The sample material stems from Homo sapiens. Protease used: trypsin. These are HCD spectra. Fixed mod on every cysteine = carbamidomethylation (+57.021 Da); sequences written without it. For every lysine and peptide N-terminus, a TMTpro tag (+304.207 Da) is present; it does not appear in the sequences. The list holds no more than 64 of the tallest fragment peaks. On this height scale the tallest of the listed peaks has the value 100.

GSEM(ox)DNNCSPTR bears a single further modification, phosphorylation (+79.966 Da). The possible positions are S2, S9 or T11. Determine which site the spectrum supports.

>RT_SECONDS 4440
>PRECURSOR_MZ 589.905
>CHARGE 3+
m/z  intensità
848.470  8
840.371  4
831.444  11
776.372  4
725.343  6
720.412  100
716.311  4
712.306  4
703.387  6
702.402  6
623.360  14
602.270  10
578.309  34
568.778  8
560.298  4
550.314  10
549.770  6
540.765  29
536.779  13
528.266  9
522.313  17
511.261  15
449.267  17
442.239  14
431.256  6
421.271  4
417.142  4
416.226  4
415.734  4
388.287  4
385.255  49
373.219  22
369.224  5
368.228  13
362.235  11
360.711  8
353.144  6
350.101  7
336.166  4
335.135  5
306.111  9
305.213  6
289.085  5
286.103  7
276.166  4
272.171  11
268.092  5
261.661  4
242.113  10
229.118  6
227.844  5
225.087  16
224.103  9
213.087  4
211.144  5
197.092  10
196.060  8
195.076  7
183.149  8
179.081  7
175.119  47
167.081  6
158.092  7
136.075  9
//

Evidence: y2 at 276.166 and y3 at 373.219. Fits S9. Does not fit T11. For b2 at 449.267, b3 at 578.309 and b4 at 725.343, S9 gives a match and placement on S2 gives none. Modified at S9: GSEM(ox)DNNCS(ph)PTR.

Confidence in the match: very high
Annotation: 175.119 = y1, 578.309 = b3, 373.219 = y3, 449.267 = b2, 442.239 = y4-H3PO4, 362.235 = b1, 602.270 = y5-H3PO4, 550.314 = a3, 158.092 = y1-NH3, 725.343 = b4, 431.256 = b2-H2O, 305.213 = cleaved tag, 421.271 = a2, 716.311 = y6-H3PO4, 560.298 = b3-H2O, 840.371 = b5, 776.372 = b5-CH4SO, 276.166 = y2